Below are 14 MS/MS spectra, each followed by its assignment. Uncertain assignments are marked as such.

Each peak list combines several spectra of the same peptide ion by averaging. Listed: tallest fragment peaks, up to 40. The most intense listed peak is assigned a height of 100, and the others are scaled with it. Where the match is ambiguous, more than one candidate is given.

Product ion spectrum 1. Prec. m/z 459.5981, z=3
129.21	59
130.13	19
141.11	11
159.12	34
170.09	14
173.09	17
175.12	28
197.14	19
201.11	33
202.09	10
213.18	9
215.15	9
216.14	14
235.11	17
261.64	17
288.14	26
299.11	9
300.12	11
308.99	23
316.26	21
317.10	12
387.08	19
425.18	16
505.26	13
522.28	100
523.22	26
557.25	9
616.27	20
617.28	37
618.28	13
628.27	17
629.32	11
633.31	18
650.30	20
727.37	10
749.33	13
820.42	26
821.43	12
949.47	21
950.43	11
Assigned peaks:
- 175.12: y(1)
- 288.14: y(2)
- 425.18: y(3)
- 213.18: y(3)++
- 522.28: y(4)
- 261.64: y(4)++
- 650.30: y(5)
- 749.33: y(6)
- 820.42: y(7)
- 949.47: y(8)
- 557.25: b(4)
- 628.27: b(5)
- 727.37: b(6)
- 505.26: y(4)-NH3
- 633.31: y(5)-NH3
- 159.12: immonium W
- 523.22: y(4) iso1
- 821.43: y(7) iso1
- 950.43: y(8) iso1
Rank 1: KIWEAVQPHLR - firm, 99%
Elemental formula: C64H101N19O15
Order not fixed by the main ion series: K1-W3

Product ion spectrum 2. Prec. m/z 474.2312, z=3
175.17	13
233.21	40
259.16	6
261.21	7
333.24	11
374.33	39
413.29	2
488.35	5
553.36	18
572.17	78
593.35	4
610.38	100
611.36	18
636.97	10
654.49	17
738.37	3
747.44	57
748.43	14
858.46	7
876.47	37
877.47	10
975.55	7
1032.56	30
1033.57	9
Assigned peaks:
- 175.17: y(1)
- 553.36: y(4)
- 610.38: y(5)
- 747.44: y(6)
- 374.33: y(6)++
- 876.47: y(7)
- 975.55: y(8)
- 488.35: y(8)++
- 1032.56: y(9)
- 654.49: y(11)++
- 261.21: b(2)
- 593.35: y(5)-NH3
- 858.46: y(7)-H2O
- 233.21: a(2)
- 611.36: y(5) iso1
- 748.43: y(6) iso1
- 877.47: y(7) iso1
- 1033.57: y(9) iso1
Rank 1: IFQGVEHGFAC[+57.0215]R - firm, 99%
Elemental formula: C63H93N19O17S
Order not fixed by the main ion series: F9-C11

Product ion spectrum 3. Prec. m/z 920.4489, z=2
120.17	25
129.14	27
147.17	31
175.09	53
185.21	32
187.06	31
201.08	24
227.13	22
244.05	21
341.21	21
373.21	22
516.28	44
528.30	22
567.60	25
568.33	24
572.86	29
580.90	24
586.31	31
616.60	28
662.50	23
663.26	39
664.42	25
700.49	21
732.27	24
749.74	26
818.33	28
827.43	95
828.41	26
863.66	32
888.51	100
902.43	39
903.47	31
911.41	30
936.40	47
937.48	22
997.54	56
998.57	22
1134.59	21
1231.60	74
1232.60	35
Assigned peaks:
- 175.09: y(1)
- 516.28: y(4)
- 827.43: y(7)
- 997.54: y(9)
- 1134.59: y(10)
- 1231.60: y(11)
- 616.60: y(11)++
- 911.41: precursor-H2O++
- 828.41: y(7) iso1
- 998.57: y(9) iso1
- 1232.60: y(11) iso1
Rank 1: GTDM[+15.9949]TSPHGIPVDLLDR - good, 90%
Elemental formula: C77H126N22O28S
Order not fixed by the main ion series: G1-S6, G9-I10, P11-D13, L14-D16

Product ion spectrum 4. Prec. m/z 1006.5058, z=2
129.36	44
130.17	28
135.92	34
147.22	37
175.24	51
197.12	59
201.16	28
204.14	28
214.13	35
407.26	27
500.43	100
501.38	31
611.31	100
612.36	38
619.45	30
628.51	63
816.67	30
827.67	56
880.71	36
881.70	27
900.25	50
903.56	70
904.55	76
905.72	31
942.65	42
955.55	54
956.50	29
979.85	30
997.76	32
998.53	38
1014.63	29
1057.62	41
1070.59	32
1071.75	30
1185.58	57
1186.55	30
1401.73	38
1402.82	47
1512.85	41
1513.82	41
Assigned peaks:
- 175.24: y(1)
- 500.43: y(4)
- 827.67: y(7)
- 942.65: y(8)
- 1057.62: y(9)
- 1401.73: y(13)
- 900.25: y(18)++
- 214.13: b(2)
- 611.31: b(7)
- 955.55: b(11)
- 1070.59: b(12)
- 1185.58: b(13)
- 1512.85: b(16)
- 197.12: b(2)-NH3
- 997.76: precursor-H2O++
- 501.38: y(4) iso1
- 612.36: b(7) iso1
- 956.50: b(11) iso1
- 1186.55: b(13) iso1
- 1513.82: b(16) iso1
Rank 1: GRPGAGDSAADDDLVDVLLR - good, 90%
Elemental formula: C83H138N26O32
Order not fixed by the main ion series: G1-R2, P3-D7, S8-D11, L14-D16, V17-L19

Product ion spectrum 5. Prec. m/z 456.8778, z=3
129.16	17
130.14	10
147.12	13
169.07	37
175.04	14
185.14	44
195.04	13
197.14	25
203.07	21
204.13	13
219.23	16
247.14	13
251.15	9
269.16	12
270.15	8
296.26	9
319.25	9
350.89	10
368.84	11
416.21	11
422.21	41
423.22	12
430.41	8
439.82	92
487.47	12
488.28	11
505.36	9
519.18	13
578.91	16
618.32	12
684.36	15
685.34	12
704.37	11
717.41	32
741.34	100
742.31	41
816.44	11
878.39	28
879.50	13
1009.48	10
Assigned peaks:
- 175.04: y(1)
- 422.21: y(3)
- 269.16: y(4)++
- 684.36: y(5)
- 741.34: y(6)
- 878.39: y(7)
- 439.82: y(7)++
- 1009.48: y(8)
- 505.36: y(8)++
- 578.91: y(9)++
- 519.18: y(4)-H2O
- 185.14: a(2)
- 423.22: y(3) iso1
- 742.31: y(6) iso1
- 879.50: y(7) iso1
Rank 1: IVFMHGFDSC[+57.0215]R - firm, 99%
Elemental formula: C60H89N17O16S2
Order not fixed by the main ion series: I1-V2, S9-C10

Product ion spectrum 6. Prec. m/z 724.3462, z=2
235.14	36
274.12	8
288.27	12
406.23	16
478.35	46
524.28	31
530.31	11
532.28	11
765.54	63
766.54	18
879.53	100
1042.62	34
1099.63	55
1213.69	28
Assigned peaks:
- 478.35: y(4)
- 765.54: y(7)
- 879.53: y(8)
- 1042.62: y(9)
- 1099.63: y(10)
- 1213.69: y(11)
- 235.14: b(2)
- 406.23: b(4)
- 766.54: y(7) iso1
Rank 1: FSNGYNTADFIAK - firm, 99%
Elemental formula: C66H94N16O21
Order not fixed by the main ion series: F1-S2, T7-D9, F10-K13

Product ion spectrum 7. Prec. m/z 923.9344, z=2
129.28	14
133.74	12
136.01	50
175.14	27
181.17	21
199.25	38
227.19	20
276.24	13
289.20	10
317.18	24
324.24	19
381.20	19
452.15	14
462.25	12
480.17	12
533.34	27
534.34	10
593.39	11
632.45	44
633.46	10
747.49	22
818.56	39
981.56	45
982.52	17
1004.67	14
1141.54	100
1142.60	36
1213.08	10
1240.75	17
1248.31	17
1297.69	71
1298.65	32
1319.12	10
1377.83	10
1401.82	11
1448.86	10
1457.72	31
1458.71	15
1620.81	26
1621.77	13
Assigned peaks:
- 175.14: y(1)
- 276.24: y(2)
- 462.25: y(3)
- 533.34: y(4)
- 632.45: y(5)
- 747.49: y(6)
- 818.56: y(7)
- 981.56: y(8)
- 1141.54: y(9)
- 1240.75: y(10)
- 1297.69: y(11)
- 1457.72: y(12)
- 1620.81: y(13)
- 227.19: b(2)
- 199.25: a(2)
- 136.01: immonium Y
- 534.34: y(4) iso1
- 633.46: y(5) iso1
- 982.52: y(8) iso1
- 1142.60: y(9) iso1
- 1298.65: y(11) iso1
- 1458.71: y(12) iso1
- 1621.77: y(13) iso1
Rank 1: IIYC[+57.0215]GVC[+57.0215]YADVAWTR - firm, 99%
Elemental formula: C83H123N21O23S2
Order not fixed by the main ion series: none

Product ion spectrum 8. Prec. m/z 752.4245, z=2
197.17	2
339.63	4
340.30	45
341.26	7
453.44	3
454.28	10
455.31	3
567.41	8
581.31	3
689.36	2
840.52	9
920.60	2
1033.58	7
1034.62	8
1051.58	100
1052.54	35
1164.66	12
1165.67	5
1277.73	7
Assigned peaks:
- 454.28: y(4)
- 567.41: y(5)
- 840.52: y(8)
- 1051.58: y(10)
- 1164.66: y(11)
- 1277.73: y(12)
- 340.30: b(3)
- 453.44: b(4)
- 1034.62: y(10)-NH3
- 920.60: b(9)-NH3
- 455.31: y(4) iso1
- 1052.54: y(10) iso1
- 1165.67: y(11) iso1
Rank 1: ILLLPNGTDIYGSK - good, 90%
Elemental formula: C69H114N16O21
Order not fixed by the main ion series: P5-N6, G7-D9, Y11-K14

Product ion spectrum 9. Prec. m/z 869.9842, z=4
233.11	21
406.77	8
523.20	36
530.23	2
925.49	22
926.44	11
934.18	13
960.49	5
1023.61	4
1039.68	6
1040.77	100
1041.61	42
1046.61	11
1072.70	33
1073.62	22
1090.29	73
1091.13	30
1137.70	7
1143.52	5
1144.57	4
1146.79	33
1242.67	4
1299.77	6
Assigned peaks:
- 523.20: y(9)++
- 1090.29: y(19)++
- 1146.79: y(20)++
- 1072.70: b(10)
- 1143.52: y(10)-NH3
- 1242.67: y(11)-NH3
- 1137.70: y(20)-H2O++
- 233.11: a(2)
- 1040.77: y(18)++ or y(28)+++
- 1073.62: b(10) iso1
- 1144.57: y(10)-NH3 iso1
Rank 1: FLPVKATSDLLLVQSDLYTLVDGFVIRNPSR - tentative, 60%

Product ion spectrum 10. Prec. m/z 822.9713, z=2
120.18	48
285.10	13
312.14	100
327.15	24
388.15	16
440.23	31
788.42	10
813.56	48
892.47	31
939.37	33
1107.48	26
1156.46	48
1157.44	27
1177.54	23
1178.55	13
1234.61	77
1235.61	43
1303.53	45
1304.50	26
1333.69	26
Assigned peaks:
- 1177.54: y(13)
- 1234.61: y(14)
- 1333.69: y(15)
- 312.14: b(3)
- 440.23: a(5)
- 813.56: precursor-H2O++
- 1178.55: y(13) iso1
- 1235.61: y(14) iso1
Rank 1: IVVVGAGSAGIGVLSM[+15.9949]AK - tentative, 60%

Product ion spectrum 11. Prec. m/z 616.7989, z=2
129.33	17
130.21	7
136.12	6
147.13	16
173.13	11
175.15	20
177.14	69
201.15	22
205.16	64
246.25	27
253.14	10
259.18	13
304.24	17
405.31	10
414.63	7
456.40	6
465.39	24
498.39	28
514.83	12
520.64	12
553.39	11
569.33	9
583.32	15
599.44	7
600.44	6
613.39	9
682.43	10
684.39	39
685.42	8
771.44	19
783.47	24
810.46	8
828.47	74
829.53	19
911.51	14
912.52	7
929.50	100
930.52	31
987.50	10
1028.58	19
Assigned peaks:
- 147.13: y(1)
- 246.25: y(2)
- 498.39: y(4)
- 613.39: y(5)
- 684.39: y(6)
- 771.44: y(7)
- 828.47: y(8)
- 414.63: y(8)++
- 929.50: y(9)
- 465.39: y(9)++
- 1028.58: y(10)
- 514.83: y(10)++
- 205.16: b(2)
- 304.24: b(3)
- 405.31: b(4)
- 987.50: b(10)
- 810.46: y(8)-H2O
- 911.51: y(9)-H2O
- 456.40: y(9)-H2O++
- 177.14: a(2)
- 685.42: y(6) iso1
- 829.53: y(8) iso1
- 930.52: y(9) iso1
Rank 1: GFVTGSADHDVK - firm, 99%
Elemental formula: C53H81N15O19
Order not fixed by the main ion series: G1-F2, H9-D10

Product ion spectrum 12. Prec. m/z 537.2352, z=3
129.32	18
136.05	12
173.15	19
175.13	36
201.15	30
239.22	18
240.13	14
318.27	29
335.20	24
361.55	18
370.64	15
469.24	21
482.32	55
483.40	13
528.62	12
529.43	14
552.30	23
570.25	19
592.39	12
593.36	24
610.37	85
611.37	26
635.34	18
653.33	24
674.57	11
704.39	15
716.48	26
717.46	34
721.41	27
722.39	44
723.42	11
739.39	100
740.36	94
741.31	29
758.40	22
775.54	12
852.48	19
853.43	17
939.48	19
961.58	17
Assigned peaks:
- 175.13: y(1)
- 335.20: y(2)
- 482.32: y(3)
- 610.37: y(4)
- 739.39: y(5)
- 852.48: y(6)
- 939.48: y(7)
- 239.22: b(2)
- 469.24: b(4)
- 570.25: b(5)
- 758.40: b(7)
- 592.39: y(4)-H2O
- 593.36: y(4)-NH3
- 721.41: y(5)-H2O
- 722.39: y(5)-NH3
- 552.30: b(5)-H2O
- 653.33: b(6)-H2O
- 483.40: y(3) iso1
- 611.37: y(4) iso1
- 723.42: y(5)-NH3 iso1
Rank 1: HTDDTTSLEQFC[+57.0215]R - firm, 99%
Elemental formula: C65H100N20O26S
Order not fixed by the main ion series: H1-T2

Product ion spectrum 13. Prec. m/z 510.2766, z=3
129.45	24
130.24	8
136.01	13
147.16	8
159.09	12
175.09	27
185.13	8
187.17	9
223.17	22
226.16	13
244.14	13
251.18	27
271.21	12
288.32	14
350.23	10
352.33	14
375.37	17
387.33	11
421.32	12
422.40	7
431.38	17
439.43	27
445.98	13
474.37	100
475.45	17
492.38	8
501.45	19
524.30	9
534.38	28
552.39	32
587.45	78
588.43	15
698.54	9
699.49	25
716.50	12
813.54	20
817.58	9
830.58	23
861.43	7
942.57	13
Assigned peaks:
- 175.09: y(1)
- 288.32: y(2)
- 387.33: y(3)
- 474.37: y(4)
- 587.45: y(5)
- 716.50: y(6)
- 830.58: y(7)
- 251.18: b(2)
- 352.33: b(3)
- 439.43: b(4)
- 552.39: b(5)
- 699.49: b(6)
- 813.54: b(7)
- 942.57: b(8)
- 698.54: y(6)-H2O
- 421.32: b(4)-H2O
- 534.38: b(5)-H2O
- 223.17: a(2)
- 475.45: y(4) iso1
- 588.43: y(5) iso1
Rank 1: HITSLM[+15.9949]NEISVLR - firm, 99%
Elemental formula: C65H113N19O21S
Order not fixed by the main ion series: H1-I2

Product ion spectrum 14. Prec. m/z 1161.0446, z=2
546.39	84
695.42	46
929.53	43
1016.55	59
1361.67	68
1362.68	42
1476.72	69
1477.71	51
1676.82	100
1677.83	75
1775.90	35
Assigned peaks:
- 695.42: y(6)
- 929.53: y(8)
- 1016.55: y(9)
- 1361.67: y(12)
- 1476.72: y(13)
- 1676.82: y(15)
- 1775.90: y(16)
- 546.39: b(5)
- 1362.68: y(12) iso1
- 1477.71: y(13) iso1
- 1677.83: y(15) iso1
Rank 1: FEVVAVSLDSEESSFNESFAK - good, 90%
Elemental formula: C103H153N23O38
Order not fixed by the main ion series: F1-A5, S7-L8, S10-E12, S14-F15, N16-K21

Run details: The biological source of the sample is Zea mays. Fragmentation = HCD. Fragments were measured at unit resolution, so match them within 0.5 m/z.